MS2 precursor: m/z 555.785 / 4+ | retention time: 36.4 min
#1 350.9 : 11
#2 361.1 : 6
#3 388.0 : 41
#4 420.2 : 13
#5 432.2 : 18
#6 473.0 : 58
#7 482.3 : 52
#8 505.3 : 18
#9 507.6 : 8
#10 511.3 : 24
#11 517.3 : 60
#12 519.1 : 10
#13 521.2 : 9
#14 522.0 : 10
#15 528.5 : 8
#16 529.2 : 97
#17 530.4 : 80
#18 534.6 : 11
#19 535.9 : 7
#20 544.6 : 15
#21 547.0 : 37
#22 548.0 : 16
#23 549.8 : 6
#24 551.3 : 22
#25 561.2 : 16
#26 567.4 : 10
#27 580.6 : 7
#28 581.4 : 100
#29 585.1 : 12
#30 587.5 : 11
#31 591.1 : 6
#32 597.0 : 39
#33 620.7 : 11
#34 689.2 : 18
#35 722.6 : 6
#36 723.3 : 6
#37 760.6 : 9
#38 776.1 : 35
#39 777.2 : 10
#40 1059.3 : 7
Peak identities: 581.4 b7 2+; 517.3 b6 2+; 597.0 b12 3+; 776.1 y7; 511.3 b10 3+; 551.3 precursor-H2O 4+; 432.2 y4; 689.2 y6; 561.2 y5; 420.2 b8 3+; 620.7 b13 3+ or b8-H2O 2+; 777.2 y7 iso1; 521.2 y9-H2O 2+; 1059.3 y9; 361.1 y3; 723.3 b9 2+
Suggested sequence: [+229.1629]-RAEFYHQPWSQEAVSR, 99%
Elemental formula: C97[13C]4H147N28[15N]O28
Calculated monoisotopic mass: 2219.1075 Da
Backbone bonds with an ion: 8 of 15
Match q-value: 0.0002
Source protein: SWI/SNF-related matrix-associated actin-dependent regulator of chromatin subfamily D member 3 (Smarcd3, Q6P9Z1)
Position in protein: 446-461
Species: Mus musculus
Observed mass: 2219.111 Da

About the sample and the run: Sample origin: Mus musculus. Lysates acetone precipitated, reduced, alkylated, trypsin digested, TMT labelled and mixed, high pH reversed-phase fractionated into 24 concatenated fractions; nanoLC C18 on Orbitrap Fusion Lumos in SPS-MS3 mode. The peptides come from proteins digested with trypsin. Fragmentation type: CID. The fragment scans are low resolution (about ±0.5 m/z).